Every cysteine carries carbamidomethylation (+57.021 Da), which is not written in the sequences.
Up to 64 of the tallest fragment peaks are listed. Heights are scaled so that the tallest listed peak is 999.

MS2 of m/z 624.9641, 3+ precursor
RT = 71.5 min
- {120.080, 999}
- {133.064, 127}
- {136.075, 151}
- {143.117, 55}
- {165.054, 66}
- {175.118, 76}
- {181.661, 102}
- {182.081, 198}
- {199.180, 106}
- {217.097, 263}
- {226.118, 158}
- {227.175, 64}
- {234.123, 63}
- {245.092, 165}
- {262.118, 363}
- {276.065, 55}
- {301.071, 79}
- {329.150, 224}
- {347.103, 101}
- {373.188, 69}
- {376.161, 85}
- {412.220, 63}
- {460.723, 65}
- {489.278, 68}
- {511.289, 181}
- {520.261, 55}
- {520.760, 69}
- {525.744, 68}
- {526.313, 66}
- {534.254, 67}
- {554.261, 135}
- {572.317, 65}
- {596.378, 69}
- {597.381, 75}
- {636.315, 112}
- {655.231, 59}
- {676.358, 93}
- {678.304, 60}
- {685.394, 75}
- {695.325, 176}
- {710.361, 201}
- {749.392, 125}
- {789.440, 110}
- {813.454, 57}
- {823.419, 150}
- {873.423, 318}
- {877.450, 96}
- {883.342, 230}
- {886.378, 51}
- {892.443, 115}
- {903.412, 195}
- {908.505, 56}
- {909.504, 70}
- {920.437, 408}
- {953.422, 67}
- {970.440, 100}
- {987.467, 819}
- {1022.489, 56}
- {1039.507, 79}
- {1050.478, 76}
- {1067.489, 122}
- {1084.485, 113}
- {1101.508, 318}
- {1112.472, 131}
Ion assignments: 175.118 -> y1, 489.278 -> y4, 572.317 -> y5-CH4SO, 636.315 -> y5, 655.231 -> b6, 685.394 -> y6-CH4SO, 749.392 -> y6, 813.454 -> y7-CH4SO, 877.450 -> y7, 883.342 -> b8
Candidate: DHDTEGLDIQIM[Oxidation]SQVR - high
Calculated mass: 1871.8683 Da | Error: +1.1 ppm | Cleavages seen: 7 of 15 | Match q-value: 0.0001

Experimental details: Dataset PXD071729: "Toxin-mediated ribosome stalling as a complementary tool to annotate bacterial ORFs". The biological source of the sample is Mycobacterium tuberculosis H37Rv. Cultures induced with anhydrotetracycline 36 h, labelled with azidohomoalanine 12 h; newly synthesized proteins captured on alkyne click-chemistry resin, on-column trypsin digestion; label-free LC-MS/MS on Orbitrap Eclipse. Proteins were proteolysed with trypsin. Instrument | Orbitrap Eclipse.